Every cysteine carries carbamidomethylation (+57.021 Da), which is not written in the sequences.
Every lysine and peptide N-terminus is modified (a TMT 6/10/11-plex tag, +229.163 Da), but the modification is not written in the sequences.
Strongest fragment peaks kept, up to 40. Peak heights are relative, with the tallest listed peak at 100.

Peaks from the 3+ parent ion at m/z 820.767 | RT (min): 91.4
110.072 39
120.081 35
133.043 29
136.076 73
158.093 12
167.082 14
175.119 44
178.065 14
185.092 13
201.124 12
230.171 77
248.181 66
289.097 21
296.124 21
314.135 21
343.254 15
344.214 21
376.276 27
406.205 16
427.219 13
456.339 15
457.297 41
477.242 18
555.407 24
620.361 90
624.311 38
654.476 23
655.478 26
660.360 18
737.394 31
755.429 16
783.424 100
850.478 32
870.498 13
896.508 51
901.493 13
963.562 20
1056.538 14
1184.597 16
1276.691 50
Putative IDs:
1. NLYYICQPSEILIFAGSSR | 99%
Modified residues: only the fixed ones
Monoisotopic mass: 2459.2722 Da
Protein's organism: Synechococcus elongatus
Order taken from the database: P8-E10, G16-S18
Fragment assignments:
110.072 39 ?
120.081 35 imm(F)
133.043 29 imm(C(cam))
136.076 73 imm(Y)
158.093 12 y1-NH3+
167.082 14 int(PS-H2O)
175.119 44 y1+
178.065 14 ?
185.092 13 int(PS)
201.124 12 ?
230.171 77 tag ion
248.181 66 ?
289.097 21 int(CQ)
296.124 21 int(PSE-H2O)
314.135 21 int(PSE)
343.254 15 ?
344.214 21 b1+
376.276 27 ?
406.205 16 y4+
427.219 13 int(PSEI)
456.339 15 ?
457.297 41 b2+
477.242 18 y5+
555.407 24 ?
620.361 90 b3+
624.311 38 y6+
654.476 23 ?
655.478 26 ?
660.360 18 ?
737.394 31 y7+
755.429 16 a4+
783.424 100 b4+
850.478 32 y8+
870.498 13 ?
896.508 51 b5+
901.493 13 ?
963.562 20 y9+
1056.538 14 b6+
1184.597 16 b7+
1276.691 50 y12+

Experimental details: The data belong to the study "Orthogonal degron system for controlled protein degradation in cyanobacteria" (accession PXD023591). Sample source (organism): Synechococcus elongatus PCC 7942 = FACHB-805. Conditions of this sample: strain: PCC 7942; method: TMT labelling, nanoLC-MS/MS Q Exactive HF-X, HCD DDA; mixed conditions: uninduced, 2 h induced, 4 h induced degron system (3 replicates each). The digestion used trypsin.